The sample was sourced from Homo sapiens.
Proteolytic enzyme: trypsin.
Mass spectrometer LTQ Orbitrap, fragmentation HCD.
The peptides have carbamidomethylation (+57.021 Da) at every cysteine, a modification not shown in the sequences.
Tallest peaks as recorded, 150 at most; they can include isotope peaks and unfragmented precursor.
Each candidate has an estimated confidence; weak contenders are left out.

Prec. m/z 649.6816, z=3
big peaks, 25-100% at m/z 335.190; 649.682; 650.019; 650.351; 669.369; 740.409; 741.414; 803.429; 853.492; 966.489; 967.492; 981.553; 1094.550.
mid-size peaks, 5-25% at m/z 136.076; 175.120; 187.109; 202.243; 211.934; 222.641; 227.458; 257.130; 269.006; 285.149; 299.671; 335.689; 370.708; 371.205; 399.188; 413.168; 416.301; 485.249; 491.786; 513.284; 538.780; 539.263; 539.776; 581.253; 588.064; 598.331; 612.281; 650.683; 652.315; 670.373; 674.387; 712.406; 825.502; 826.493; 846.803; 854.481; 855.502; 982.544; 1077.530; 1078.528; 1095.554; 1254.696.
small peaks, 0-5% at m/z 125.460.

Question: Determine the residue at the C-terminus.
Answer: Arginine (R).

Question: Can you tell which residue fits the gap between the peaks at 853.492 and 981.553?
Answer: The peaks are 128.061 apart, matching glutamine (Q) with residue mass 128.059.

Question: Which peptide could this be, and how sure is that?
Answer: {"REAQLAALQYEEEKIR": 0.99}

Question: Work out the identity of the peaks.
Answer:
y1	175.120
y3	416.301
y5	674.387
y6	803.429
y7	966.489
y8	1094.550
b4	485.249
b5	598.331
b5^2+	299.671
b6	669.369
b6^2+	335.190
b7	740.409
b7^2+	370.708
b8	853.492
b9	981.553
y8-NH3	1077.530
y8-H2O^2+	538.780
y8-NH3^2+	539.263
a8	825.502
prec^3+	649.682
Imm-Y	136.076
b6^2+ isotope	335.689
prec^3+ isotope	650.019
prec^3+ 2nd isotope	650.351
prec^3+ 3rd isotope	650.683
b6 isotope	670.373
b7 isotope	741.414
y7 isotope	967.492
y8-NH3 isotope	1078.528
y8 isotope	1095.554

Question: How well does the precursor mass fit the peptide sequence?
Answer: The computed m/z is 649.6813; the error is therefore +0.4 ppm.

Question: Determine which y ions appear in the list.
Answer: y1, y3, y5, y6, y7 and y8.

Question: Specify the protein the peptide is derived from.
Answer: DISP complex protein LRCH3 (LRCH3, Q96II8), residues 481 to 496.

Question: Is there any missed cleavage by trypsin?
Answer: missed=2; after R1 and K14.